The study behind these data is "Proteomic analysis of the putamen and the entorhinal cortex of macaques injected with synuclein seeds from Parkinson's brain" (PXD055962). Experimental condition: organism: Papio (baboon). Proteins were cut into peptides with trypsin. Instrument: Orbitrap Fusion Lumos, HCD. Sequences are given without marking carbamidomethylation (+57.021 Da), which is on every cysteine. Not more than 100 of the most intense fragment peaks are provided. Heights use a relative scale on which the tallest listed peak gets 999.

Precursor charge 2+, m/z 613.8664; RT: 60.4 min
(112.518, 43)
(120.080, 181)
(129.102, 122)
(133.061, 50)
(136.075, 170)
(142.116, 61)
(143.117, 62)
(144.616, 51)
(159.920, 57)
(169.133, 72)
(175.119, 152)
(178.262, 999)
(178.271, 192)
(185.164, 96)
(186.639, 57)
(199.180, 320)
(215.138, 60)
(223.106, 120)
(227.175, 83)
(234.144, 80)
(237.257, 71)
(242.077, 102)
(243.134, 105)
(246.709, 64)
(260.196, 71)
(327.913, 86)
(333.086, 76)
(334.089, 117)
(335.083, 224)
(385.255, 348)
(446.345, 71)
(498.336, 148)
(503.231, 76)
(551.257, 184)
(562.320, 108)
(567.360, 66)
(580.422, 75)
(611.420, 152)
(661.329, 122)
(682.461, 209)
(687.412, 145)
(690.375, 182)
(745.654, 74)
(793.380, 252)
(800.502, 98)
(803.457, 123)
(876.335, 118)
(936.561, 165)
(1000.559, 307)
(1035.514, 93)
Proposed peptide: LIGNM[+15.9949]ALLPIR
Confidence: 99%
Modifications: oxidation on M5 | Elemental formula: C55H99N15O14S | Theoretical neutral mass: 1225.7217 Da | Precursor mass error: -2.8 ppm | Bonds covered: 6 of 10 | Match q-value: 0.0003 | Protein match: Actin-related protein 2/3 complex subunit 3 (ARPC3, A0A096N2G2) | Protein positions: 15-25 | Order not shown by the fragments: G3-M5, P9-I10
Matched peaks: 175.12 (y1+); 385.26 (y3+); 498.34 (y4+); 611.42 (y5+); 682.46 (y6+); 1000.56 (y9+); 227.18 (b2+); 936.56 (y9-CH4SO+); 199.18 (a2+)